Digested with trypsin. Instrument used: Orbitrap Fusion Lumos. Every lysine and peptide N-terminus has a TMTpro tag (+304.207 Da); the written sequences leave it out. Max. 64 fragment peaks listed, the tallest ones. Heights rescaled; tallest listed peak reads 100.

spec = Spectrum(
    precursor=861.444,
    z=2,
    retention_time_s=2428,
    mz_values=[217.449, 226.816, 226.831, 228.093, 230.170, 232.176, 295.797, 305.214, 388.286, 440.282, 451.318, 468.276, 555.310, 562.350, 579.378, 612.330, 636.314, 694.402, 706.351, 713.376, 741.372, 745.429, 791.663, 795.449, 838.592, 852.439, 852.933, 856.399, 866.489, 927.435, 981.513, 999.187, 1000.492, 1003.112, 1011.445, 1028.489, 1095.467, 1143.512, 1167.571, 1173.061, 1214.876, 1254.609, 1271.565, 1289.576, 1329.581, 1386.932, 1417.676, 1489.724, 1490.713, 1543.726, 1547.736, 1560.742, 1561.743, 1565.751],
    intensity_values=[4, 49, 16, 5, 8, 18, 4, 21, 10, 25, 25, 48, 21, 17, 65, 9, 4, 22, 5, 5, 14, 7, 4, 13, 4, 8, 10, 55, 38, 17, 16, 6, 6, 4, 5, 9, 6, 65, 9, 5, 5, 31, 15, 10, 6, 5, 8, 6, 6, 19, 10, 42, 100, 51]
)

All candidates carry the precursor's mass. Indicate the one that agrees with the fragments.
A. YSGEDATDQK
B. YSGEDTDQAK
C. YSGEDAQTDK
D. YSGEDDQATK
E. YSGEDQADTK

Answer A: YSGEDATDQK.

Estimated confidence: 99%
Peak annotations:
* 579.38 = y2
* 1143.51 = b8
* 856.40 = b5
* 468.28 = b1
* 866.49 = y5
* 1254.61 = y9
* 451.32 = y1
* 440.28 = a1
* 694.40 = y3
* 555.31 = b2
* 305.21 = intact tag
* 562.35 = y2-NH3
* 927.44 = b6
* 981.51 = y6
* 1271.57 = b9
* 741.37 = b4
* 795.45 = y4
* 852.93 = precursor-NH3^2+
* 1167.57 = y8
* 1028.49 = b7
* 612.33 = b3
* 852.44 = precursor-H2O^2+
* 1000.49 = a7
* 713.38 = a4